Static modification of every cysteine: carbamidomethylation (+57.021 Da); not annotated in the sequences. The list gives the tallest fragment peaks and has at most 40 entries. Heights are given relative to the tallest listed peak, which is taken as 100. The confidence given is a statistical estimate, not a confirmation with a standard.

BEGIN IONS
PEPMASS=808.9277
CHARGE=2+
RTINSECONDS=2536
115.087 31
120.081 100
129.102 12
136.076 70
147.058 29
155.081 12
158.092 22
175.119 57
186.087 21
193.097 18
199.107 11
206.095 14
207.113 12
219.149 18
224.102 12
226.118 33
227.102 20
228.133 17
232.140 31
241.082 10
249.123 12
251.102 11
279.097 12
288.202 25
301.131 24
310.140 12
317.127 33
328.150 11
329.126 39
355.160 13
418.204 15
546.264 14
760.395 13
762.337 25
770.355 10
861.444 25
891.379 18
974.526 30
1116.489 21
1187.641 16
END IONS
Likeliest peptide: MGQLNVLTGTQGEIR - 0.99
Modifications: none
Calculated monoisotopic mass: 1615.8352 Da
Error: +3.5 ppm
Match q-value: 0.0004
Measured neutral mass: 1615.841 Da
Residues the ladder does not order: M1-Q3, N5-V6, G9-E13
Peaks accounted for:
175.119: y1 +R
288.202: y2 +I
760.395: y7
861.444: y8 +T
974.526: y9 +L
1187.641: y11 +NV
317.127: b3 +MGQ
158.092: y1-NH3

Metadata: enzyme=trypsin. The data were collected using HCD fragmentation.